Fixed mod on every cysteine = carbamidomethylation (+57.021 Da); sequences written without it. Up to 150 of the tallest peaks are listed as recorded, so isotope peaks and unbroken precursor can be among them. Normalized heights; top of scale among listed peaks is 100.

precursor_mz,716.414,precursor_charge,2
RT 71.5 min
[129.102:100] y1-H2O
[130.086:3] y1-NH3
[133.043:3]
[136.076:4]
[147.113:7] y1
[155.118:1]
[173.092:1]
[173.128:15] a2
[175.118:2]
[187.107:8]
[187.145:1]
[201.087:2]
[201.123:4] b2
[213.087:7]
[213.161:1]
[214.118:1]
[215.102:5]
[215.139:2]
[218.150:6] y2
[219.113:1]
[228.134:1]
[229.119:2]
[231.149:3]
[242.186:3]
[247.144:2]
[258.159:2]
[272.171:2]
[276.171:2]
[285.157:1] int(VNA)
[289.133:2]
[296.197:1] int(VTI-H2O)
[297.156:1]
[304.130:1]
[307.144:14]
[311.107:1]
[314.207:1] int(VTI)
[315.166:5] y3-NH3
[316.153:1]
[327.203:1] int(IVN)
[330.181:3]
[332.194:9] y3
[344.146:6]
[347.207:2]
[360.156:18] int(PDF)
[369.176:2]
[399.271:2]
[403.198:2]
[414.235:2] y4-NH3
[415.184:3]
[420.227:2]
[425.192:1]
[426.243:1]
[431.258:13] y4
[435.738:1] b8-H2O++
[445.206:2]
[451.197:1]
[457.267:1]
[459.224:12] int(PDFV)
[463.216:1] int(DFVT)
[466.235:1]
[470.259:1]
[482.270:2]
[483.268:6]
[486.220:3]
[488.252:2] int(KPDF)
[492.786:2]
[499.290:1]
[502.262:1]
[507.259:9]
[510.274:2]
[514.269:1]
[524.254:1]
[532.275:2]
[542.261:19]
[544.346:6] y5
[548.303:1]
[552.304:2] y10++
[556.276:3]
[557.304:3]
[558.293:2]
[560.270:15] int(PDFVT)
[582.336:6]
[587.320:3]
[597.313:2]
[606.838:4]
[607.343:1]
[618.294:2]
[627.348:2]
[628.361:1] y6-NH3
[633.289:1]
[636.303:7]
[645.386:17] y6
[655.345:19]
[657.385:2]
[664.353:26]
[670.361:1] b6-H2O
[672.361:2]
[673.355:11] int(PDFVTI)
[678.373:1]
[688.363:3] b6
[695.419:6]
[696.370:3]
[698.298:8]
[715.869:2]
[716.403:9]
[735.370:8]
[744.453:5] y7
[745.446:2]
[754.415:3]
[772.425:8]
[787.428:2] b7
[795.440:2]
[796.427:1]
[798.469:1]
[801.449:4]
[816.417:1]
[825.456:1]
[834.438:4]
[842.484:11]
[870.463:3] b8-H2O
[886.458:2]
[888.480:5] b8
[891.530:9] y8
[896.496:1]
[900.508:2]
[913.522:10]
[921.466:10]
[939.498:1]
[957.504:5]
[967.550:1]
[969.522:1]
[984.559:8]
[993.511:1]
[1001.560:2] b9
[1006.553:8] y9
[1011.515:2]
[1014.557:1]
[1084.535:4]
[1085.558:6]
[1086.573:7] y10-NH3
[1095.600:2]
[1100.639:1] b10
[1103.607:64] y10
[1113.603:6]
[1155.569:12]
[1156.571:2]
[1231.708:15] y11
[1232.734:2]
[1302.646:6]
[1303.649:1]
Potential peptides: {"SLKPDFVTIVNAK": 0.99}
Modifications: none | Elemental formula: C66H110N16O19 | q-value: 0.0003 | Order not shown by the fragments: S1-L2

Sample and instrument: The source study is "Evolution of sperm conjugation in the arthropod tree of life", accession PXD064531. Experimental condition: organism: Cuerna striata; material: spermatostyles (pooled from several males); extract: SDS-PAGE gel slice, in-gel tryptic digest; fraction: gel slice 4. Enzymatic digestion was performed using trypsin. Instrument | Orbitrap Fusion Lumos.